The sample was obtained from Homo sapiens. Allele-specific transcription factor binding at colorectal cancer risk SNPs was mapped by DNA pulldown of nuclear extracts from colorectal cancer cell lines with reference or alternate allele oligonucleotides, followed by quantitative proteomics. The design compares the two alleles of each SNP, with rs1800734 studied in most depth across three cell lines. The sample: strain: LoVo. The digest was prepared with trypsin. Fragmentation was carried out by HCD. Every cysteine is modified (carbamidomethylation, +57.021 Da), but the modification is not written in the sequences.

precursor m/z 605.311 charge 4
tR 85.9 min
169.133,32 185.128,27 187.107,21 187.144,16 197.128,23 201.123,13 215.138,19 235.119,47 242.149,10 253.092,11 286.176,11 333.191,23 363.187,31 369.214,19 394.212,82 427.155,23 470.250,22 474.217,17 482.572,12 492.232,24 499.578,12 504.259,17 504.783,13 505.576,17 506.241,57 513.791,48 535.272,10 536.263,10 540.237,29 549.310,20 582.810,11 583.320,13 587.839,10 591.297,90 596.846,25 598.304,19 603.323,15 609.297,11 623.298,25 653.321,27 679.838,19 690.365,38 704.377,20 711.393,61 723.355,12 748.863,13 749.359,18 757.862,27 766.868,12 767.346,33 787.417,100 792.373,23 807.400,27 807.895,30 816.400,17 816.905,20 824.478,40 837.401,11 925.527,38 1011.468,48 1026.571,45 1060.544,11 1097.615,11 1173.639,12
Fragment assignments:
y3: 363.187
y4: 492.232
y5: 591.297
y6: 690.365
y7: 787.417
y7^2+: 394.212
y10: 1060.544
y11: 1173.639
y13^2+: 704.377
b4: 427.155
b5: 540.237
b6: 653.321
b9: 1011.468
b9^2+: 506.241
b11^2+: 623.298
b12^2+: 679.838
b13^2+: 723.355
b13^3+: 482.572
b14^2+: 766.868
b15^2+: 816.400
y4-18: 474.217
b14-18^2+: 757.862
b15-18^2+: 807.400
b15-17^2+: 807.895
VP-28 internal: 169.133
SV internal: 187.107
VP internal: 197.128
LS internal: 201.123
PH internal: 235.119
HD internal: 253.092
b15^2+ isotope: 816.905
Candidates:
#1 SSHDLLKDDPHLSSVPVVESEK [almost certain]
PTMs: none | Formula: C104H168N28O38 | Monoisotopic mass: 2417.2074 Da | Intensity explained: 58% | Protein's organism: Homo sapiens | Neutral mass: 2417.215 Da | Residues the ladder does not order: S1-D4, K7-D9, P10-H11, S20-K22